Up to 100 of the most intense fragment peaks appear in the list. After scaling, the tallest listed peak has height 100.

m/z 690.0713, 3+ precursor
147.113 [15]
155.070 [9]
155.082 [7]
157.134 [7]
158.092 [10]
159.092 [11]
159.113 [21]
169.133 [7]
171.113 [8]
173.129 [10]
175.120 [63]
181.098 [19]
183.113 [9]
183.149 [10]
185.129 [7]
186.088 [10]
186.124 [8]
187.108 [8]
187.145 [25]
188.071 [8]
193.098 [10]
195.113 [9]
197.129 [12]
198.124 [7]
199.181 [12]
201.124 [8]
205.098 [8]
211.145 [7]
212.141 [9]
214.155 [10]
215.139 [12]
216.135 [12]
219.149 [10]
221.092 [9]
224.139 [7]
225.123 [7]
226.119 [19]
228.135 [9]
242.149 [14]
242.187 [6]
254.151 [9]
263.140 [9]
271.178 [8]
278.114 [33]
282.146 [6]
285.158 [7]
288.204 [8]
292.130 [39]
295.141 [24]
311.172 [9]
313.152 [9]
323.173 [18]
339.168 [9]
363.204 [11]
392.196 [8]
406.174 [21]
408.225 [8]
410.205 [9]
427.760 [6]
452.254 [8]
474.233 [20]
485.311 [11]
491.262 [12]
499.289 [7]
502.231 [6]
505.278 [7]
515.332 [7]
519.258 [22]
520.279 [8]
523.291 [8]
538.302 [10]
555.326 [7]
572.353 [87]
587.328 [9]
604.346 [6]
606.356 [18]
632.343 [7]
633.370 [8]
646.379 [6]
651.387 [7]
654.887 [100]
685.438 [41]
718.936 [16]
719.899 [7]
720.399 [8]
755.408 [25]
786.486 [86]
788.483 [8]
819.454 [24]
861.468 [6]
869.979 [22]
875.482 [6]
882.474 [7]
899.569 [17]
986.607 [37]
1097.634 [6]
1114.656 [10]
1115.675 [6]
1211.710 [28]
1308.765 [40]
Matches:
1) GGYQLIKPPQSITLGQVIR - firm
Calculated mass: 2067.1841 Da | Mass error: +3.9 ppm | Matched intensity: 67% | Bond coverage: 15 of 18 | Protein's organism: Nitrospira moscoviensis | Measured neutral mass: 2067.192 Da
Identified fragments:
- y12^2, 654.89
- y5, 572.35
- y7, 786.49
- y1, 175.12
- y6, 685.44
- y12, 1308.77
- internal YQ, 292.13
- y9, 986.61
- b3, 278.11
- y11, 1211.71
- internal IT-CO, 187.15
- internal PQS-H2O, 295.14
- b5, 519.26
- b4, 406.17
- internal PQ, 226.12
- y11^2, 606.36
- internal PPQ, 323.17
- y8, 899.57
- y13^2, 718.94
- internal QL, 242.15
- a5, 491.26
- internal IT-H2O, 197.13
- internal IT, 215.14
- y10, 1114.66
- internal GQ, 186.09
- internal SI-CO, 173.13
- internal QL-CO, 214.16
- internal GY-CO, 193.10
- y1-NH3, 158.09
- internal SI-H2O, 183.11
- internal QV, 228.14
- internal PP, 195.11
- internal PQS, 313.15
- internal PPQS, 410.21
- internal GY, 221.09
- internal SI, 201.12
- internal LG, 171.11
- y2-NH3, 271.18
- internal PPQSI, 523.29
- y2, 288.20
- b6, 632.34
- y4, 515.33
- internal PQ-CO, 198.12
- y5-NH3, 555.33
- internal GQV, 285.16
- y12-NH3^2, 646.38
- internal IK, 242.19
- b5-NH3, 502.23
- a6, 604.35
- y10-NH3, 1097.63

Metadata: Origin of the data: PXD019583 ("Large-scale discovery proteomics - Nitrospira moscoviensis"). organism=Nitrospira moscoviensis. Sample details: strain: M-1; genome: NZ_CP011801.1; material: cells; medium: NOB mineral salts medium with nitrite; setting: membrane bioreactor, steady state; extract: membrane protein fraction (DDM solubilised). For digestion, trypsin was used. Acquired on Q Exactive.